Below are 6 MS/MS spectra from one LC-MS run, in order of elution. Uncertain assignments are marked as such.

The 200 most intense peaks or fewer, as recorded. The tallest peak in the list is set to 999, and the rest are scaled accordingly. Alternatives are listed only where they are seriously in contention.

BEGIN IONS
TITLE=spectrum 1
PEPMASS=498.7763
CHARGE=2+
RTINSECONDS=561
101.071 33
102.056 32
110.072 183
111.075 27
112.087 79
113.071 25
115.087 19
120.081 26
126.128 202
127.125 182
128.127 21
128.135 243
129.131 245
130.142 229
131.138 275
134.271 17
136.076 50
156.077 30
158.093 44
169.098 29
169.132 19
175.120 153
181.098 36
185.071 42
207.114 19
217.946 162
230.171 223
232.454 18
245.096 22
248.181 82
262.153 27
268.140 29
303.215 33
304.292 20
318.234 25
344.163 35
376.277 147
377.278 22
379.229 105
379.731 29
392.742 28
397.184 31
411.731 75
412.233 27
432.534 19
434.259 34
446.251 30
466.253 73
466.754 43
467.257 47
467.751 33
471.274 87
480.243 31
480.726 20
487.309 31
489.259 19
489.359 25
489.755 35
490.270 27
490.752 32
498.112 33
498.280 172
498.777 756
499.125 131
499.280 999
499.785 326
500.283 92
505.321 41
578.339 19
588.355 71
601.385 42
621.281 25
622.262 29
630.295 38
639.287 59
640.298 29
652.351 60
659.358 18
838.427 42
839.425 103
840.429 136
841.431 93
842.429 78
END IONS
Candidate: no peptide assigned

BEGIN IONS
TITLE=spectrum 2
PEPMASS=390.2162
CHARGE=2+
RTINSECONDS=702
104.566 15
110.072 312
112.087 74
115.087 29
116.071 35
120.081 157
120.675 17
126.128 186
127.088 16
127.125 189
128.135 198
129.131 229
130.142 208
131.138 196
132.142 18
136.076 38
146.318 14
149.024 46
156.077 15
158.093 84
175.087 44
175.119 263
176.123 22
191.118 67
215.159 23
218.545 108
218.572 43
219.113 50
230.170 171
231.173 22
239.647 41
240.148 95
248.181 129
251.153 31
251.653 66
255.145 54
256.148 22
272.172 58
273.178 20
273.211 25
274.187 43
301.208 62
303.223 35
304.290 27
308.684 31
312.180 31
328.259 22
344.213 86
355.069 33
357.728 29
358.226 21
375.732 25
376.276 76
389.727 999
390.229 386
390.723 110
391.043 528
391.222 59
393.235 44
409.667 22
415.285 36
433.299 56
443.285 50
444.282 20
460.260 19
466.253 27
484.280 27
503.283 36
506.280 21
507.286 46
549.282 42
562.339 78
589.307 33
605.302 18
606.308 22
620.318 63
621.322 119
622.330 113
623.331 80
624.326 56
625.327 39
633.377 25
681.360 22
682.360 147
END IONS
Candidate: not identified

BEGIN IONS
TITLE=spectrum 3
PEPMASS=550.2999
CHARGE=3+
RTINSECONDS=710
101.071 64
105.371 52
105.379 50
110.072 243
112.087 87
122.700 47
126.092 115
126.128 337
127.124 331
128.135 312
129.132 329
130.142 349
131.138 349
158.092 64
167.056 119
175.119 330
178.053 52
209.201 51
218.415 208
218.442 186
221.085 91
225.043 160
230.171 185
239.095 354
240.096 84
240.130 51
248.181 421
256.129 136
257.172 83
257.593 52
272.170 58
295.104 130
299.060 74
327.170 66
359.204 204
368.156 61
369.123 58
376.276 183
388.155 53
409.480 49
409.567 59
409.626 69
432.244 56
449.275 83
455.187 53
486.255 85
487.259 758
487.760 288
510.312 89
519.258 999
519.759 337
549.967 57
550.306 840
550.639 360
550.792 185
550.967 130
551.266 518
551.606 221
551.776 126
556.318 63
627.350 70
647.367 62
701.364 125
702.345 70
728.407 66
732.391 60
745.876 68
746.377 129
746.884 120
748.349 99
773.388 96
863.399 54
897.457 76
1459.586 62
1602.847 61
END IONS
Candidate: unidentified

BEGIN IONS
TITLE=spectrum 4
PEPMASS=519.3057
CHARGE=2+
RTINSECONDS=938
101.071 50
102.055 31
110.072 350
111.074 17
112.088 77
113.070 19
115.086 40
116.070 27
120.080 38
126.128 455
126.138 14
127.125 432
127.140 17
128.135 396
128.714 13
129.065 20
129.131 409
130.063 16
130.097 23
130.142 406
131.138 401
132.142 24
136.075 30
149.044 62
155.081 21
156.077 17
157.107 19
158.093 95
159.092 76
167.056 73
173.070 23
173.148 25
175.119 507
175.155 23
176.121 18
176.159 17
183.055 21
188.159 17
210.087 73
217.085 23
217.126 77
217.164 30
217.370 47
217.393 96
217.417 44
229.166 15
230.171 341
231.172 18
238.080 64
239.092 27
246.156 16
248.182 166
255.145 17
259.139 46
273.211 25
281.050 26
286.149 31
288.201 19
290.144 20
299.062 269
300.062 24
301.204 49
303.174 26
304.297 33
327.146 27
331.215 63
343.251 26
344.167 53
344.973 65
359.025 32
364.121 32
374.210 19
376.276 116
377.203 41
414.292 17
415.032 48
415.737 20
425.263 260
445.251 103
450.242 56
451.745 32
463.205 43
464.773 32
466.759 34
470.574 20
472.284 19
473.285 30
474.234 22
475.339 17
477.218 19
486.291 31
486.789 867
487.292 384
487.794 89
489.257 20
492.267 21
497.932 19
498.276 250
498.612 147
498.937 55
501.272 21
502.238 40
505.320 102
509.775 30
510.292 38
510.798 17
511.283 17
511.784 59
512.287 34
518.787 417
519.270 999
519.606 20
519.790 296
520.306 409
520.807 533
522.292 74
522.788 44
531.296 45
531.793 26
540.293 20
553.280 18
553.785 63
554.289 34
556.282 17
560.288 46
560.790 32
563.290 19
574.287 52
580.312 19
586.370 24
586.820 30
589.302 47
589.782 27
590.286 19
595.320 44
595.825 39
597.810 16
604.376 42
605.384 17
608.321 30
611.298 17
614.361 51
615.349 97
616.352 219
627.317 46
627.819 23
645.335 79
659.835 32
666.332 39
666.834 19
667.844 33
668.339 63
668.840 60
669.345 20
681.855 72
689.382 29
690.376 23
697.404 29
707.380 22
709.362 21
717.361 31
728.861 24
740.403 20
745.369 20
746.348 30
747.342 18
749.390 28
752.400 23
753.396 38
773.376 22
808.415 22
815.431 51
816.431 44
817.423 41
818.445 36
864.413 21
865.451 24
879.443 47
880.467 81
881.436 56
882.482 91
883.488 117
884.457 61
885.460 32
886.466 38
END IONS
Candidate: unknown

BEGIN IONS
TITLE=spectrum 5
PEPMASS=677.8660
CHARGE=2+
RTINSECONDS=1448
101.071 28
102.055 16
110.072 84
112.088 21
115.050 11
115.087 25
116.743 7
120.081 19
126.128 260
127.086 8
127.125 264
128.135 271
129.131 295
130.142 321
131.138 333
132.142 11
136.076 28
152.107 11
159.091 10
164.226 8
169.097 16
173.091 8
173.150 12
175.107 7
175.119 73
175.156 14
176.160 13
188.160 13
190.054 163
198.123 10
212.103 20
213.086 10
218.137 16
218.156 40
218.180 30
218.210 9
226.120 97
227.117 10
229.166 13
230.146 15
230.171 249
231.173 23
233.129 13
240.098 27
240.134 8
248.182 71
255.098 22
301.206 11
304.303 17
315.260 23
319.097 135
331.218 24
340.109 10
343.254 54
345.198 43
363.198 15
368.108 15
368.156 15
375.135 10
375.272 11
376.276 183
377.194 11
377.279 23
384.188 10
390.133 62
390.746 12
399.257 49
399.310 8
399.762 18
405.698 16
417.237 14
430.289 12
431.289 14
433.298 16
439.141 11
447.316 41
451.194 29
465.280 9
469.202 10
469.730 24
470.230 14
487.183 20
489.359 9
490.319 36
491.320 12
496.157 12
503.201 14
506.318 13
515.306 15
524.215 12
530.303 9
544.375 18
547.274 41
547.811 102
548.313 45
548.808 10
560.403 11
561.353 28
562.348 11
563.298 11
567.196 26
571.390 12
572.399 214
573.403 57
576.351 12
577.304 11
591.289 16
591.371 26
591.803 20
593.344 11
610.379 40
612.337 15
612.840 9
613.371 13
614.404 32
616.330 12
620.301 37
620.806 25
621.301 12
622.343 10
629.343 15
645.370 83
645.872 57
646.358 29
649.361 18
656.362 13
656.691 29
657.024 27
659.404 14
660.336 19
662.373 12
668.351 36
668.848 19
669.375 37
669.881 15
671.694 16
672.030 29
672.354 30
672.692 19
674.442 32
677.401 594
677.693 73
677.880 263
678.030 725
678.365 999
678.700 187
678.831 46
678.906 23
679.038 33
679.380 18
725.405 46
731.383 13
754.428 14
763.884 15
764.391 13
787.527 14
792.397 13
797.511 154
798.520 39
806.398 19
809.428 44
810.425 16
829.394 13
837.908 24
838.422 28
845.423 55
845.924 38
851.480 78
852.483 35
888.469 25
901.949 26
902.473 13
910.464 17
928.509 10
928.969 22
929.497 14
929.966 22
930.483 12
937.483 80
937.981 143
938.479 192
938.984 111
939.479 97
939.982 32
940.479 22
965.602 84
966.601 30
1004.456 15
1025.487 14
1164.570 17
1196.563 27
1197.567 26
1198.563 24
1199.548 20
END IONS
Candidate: [+42.0106]-M[+15.9949]EAPAPQPVK[+229.1629]
ID confidence: 0.60
Competing matches: something unlisted (confidence 0.40)
Peak annotations: 376.276 = y1 +K[+229.1629] | 572.399 = y3 +PV | 797.511 = y5 +PQ | 399.257 = y5(2+) | 965.602 = y7 +PA | 190.054 = b1 +[+42.0106]-M[+15.9949] | 319.097 = b2 +E | 390.133 = b3 +A | 487.183 = b4 +P | 390.746 = y5-NH3(2+) | 255.098 = b2-CH4SO | 645.872 = parent-CH4SO(2+) | 240.134 = int. APA | 101.071 = imm Q | 102.055 = imm E | 230.171 = cleaved tag | 126.128 = tag reporter | 127.125 = tag reporter | 128.135 = tag reporter | 129.131 = tag reporter | 130.142 = tag reporter | 131.138 = tag reporter | 132.142 = tag reporter 13C | 231.173 = cleaved tag 13C | 377.279 = y1 13C | 399.762 = y5(2+) 13C | 573.403 = y3 13C | 798.520 = y5 13C | 966.601 = y7 13C

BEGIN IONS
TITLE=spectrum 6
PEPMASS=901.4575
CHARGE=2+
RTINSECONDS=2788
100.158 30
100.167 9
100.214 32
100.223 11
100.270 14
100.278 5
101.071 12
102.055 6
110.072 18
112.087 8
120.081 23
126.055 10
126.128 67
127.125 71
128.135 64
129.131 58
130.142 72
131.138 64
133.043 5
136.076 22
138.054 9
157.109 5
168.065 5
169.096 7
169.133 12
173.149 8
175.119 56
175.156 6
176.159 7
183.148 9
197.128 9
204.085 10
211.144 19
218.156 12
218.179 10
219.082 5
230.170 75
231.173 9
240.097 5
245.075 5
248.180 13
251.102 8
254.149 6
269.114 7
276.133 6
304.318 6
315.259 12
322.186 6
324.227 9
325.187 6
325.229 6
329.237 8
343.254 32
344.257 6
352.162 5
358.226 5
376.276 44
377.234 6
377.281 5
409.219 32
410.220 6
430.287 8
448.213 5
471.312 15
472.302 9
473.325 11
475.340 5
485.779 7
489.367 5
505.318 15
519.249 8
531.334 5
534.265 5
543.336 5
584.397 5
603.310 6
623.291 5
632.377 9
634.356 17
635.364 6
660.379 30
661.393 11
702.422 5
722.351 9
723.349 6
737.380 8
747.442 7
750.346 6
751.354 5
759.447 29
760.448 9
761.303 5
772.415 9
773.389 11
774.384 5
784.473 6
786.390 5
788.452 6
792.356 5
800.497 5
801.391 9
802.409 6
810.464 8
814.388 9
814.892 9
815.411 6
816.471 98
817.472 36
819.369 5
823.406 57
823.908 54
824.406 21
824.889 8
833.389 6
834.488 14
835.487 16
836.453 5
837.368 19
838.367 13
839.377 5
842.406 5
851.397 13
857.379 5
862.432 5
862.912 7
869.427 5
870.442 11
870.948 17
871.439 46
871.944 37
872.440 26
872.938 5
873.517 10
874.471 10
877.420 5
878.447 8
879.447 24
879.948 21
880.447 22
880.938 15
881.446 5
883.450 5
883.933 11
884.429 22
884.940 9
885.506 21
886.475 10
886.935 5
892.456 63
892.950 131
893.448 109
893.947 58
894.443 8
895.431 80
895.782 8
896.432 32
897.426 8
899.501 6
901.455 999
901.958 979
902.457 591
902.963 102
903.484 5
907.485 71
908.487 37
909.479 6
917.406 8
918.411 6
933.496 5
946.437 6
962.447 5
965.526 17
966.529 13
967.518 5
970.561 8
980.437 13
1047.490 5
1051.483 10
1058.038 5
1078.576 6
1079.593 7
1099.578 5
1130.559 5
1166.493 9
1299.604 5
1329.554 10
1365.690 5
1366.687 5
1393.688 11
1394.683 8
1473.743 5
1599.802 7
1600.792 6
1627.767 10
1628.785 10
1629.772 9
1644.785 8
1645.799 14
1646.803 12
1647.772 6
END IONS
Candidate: no confident match

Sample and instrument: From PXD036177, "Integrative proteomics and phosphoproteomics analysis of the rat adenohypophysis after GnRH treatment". Derived from Rattus norvegicus. Conditions of this sample: material: adenohypophysis; multiplexed conditions: negative control and GnRH (gonadorelin) treated. Digestion of the proteins employed trypsin. The instrument in this experiment was Q Exactive HF; ions were fragmented by HCD.